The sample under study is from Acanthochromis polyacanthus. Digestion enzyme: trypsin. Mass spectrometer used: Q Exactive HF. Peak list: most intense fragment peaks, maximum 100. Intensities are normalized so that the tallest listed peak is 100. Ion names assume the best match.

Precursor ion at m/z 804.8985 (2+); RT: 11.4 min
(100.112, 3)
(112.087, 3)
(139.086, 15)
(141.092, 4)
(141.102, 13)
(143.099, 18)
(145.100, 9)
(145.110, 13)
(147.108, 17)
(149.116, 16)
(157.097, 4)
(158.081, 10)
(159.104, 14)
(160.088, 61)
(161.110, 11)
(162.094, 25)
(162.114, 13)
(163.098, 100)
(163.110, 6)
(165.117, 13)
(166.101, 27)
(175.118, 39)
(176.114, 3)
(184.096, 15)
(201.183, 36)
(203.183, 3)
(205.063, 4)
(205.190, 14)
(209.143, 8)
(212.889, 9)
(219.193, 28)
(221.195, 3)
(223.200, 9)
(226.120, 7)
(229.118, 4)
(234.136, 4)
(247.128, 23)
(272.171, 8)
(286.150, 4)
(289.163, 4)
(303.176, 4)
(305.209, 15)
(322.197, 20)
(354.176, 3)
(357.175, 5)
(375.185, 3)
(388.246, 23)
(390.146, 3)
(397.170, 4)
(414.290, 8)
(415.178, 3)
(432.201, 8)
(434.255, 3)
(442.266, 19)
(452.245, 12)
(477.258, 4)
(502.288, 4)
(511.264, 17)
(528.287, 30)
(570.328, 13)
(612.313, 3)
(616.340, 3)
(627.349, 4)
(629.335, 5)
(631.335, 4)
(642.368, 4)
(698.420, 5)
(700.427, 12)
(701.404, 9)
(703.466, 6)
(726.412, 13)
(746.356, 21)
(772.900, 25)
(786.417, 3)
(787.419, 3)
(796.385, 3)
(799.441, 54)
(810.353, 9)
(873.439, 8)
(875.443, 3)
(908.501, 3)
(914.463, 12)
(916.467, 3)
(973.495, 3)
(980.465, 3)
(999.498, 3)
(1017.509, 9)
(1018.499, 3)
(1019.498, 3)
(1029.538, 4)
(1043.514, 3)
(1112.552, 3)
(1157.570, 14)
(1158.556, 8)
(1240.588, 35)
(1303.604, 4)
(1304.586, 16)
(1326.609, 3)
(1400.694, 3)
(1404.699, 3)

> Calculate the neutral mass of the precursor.
With 1.00728 as the proton mass, (m/z − 1.00728) × 2 = 1607.782 Da.

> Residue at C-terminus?
That is arginine (R).

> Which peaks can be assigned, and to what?
112.09 Imm-R-NH3; 175.12 y1; 286.15 y2-NH3; 303.18 y2; 452.25 b1; 502.29 b2-CH4SO; 511.26 y4-NH3; 528.29 y4; 612.31 y5-NH3; 629.34 y5; 631.34 b3-CH4SO; 746.36 b4-CH4SO; 772.90 precursor-CH4SO^2+; 796.39 precursor-NH3^2+; 799.44 y7; 810.35 b4; 914.46 y8; 916.47 b6-CH4SO; 980.47 b6; 1017.51 b7-CH4SO; 1043.51 y9

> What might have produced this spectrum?
[iTRAQ8plex]-M[Oxidation]NEDGLTPQQR
Certainty: very high
Alternatives: nothing close

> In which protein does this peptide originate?
Hippocalcin-like protein 4 (A0A3Q1FWV4), residues 140 to 150.